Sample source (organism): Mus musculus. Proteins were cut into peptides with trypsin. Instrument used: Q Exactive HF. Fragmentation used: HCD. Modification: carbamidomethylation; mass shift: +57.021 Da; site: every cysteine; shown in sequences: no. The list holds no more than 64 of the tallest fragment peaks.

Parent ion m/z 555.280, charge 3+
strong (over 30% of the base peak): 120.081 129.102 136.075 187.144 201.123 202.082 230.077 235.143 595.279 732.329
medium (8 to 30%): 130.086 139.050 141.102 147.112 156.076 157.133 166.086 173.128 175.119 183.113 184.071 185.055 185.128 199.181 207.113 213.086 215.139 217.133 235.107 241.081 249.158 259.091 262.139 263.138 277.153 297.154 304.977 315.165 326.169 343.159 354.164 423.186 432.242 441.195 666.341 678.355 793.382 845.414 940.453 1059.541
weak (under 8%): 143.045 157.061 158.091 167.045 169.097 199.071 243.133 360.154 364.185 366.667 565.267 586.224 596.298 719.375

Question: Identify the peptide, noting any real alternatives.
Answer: NDIYVTLIHGEFDK
Conf.: 99%
Other contenders: none found

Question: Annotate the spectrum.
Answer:
y1 147.112
y2 262.139
y6 732.329
y6^2+ 366.667
y7 845.414
y9 1059.541
b2 230.077
b3 343.159
y1-18 129.102
y1-17 130.086
a2 202.082
a3 315.165
int. YVT 364.185
Imm-F 120.081
Imm-Y 136.075

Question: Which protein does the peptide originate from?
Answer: Dedicator of cytokinesis protein 5 (Dock5, B2RY04), residues 444 to 457.

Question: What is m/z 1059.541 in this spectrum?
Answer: The ion y9 accounts for m/z 1059.541: the last 9 residues (TLIHGEFDK), charge 1+.

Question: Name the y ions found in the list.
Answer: y1, y2, y6, y7 and y9.